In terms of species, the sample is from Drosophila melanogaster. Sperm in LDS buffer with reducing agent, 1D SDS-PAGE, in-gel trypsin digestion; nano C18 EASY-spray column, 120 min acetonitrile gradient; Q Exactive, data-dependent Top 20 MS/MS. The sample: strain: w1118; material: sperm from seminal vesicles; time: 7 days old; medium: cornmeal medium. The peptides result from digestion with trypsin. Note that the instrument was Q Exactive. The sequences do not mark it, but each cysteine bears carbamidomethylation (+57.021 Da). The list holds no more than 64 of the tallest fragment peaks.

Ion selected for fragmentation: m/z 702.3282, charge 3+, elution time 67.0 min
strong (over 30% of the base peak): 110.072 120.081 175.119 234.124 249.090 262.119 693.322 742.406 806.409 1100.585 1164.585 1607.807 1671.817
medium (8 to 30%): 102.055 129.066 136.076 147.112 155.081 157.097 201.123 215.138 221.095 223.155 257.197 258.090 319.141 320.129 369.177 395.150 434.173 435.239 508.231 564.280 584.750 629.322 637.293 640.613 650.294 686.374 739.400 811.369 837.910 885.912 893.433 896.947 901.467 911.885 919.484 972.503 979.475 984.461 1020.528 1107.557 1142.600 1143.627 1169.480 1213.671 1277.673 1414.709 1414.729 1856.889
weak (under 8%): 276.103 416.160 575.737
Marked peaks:
mz,ion
175.119,y1
435.239,y3
564.280,y4
693.322,y5
806.409,y6
919.484,y7
1020.528,y8
1107.557,y9
1164.585,y10
1277.673,y11
1414.729,y12
1671.817,y14
893.433,y15++
1856.889,y16
979.475,y17++
249.090,b2
320.129,b3
434.173,b4
650.294,b12++
629.322,y5-CH4SO
742.406,y6-CH4SO
901.467,y7-H2O
1213.671,y11-CH4SO
416.160,b4-H2O
1169.480,b11-NH3
584.750,b11-H2O++
221.095,a2
215.138,int. TL
258.090,int. PC
395.150,int. PCH
508.231,int. PCHL
102.055,Imm-E
110.072,Imm-H
Call: M(ox)TANPCHLGSTLLEEM(ox)IR (90%)
Molecular formula: C86H145N25O30S3
Cleavages seen: 15 of 17
Order not fixed by the main ion series: P5-C6, M16-I17